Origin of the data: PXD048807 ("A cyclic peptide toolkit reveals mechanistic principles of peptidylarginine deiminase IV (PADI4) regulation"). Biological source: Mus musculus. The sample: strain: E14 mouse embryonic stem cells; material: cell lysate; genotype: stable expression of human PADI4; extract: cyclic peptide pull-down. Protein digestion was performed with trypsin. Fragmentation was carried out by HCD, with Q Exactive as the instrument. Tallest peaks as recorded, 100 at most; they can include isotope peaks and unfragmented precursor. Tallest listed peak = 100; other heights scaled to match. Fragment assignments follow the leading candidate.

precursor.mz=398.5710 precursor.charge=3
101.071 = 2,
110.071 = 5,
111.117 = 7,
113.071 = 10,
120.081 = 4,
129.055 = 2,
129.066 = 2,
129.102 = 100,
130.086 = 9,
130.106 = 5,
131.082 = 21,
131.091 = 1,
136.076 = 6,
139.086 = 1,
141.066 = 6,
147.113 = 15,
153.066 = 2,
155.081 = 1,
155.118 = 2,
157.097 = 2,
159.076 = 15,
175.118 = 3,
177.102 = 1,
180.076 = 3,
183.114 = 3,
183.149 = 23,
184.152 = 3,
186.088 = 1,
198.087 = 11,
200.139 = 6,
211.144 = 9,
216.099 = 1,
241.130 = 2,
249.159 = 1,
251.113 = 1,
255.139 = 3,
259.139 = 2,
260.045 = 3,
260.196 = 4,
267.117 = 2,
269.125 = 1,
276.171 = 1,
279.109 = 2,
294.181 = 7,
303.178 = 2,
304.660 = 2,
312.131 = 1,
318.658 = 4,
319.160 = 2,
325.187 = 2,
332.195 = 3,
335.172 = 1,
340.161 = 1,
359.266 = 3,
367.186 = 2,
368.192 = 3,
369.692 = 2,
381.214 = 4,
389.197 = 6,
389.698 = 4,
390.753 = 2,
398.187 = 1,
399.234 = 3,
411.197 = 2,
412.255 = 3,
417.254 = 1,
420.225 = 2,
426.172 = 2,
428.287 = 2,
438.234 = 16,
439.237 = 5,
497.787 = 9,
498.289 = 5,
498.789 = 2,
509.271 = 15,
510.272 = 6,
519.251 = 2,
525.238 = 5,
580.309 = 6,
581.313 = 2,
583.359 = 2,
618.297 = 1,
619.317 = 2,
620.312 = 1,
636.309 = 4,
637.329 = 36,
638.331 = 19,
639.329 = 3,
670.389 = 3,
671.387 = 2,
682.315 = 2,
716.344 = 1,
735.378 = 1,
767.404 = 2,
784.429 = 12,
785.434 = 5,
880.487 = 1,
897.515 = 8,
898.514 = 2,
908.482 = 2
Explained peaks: 110.071 -> immonium H, 129.102 -> y1-H2O, 130.086 -> y1-NH3, 130.106 -> y1-H2O M+1, 131.091 -> y1-NH3 M+1, 147.113 -> y1, 183.114 -> b2-NH3, 200.139 -> b2, 260.196 -> y2, 332.195 -> y9^3, 359.266 -> y3, 497.787 -> y9^2, 498.289 -> y9^2 M+1, 498.789 -> y9^2 M+2, 583.359 -> y5, 670.389 -> y6, 671.387 -> y6 M+1, 767.404 -> y7-NH3, 784.429 -> y7, 785.434 -> y7 M+1, 880.487 -> y8-NH3, 897.515 -> y8, 898.514 -> y8 M+1
Candidate sequences:
  AKPLNSSHVLK (prob. 99%)
Modified residues: none
Theoretical neutral mass: 1192.6928 Da
Precursor mass error: -1.4 ppm
Bond coverage: 8 of 10
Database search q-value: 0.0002
Observed mass: 1192.691 Da
Stretches of unproven order: A1-K2, S7-H8
Likely interfering peptide: GTGAAGSFK, charge 2, m/z 398.20; its peaks: 159.076 -> b2, 216.099 -> b3, 294.181 -> y2, 381.214 -> y3, 438.234 -> y4, 509.271 -> y5, 580.309 -> y6, 637.329 -> y7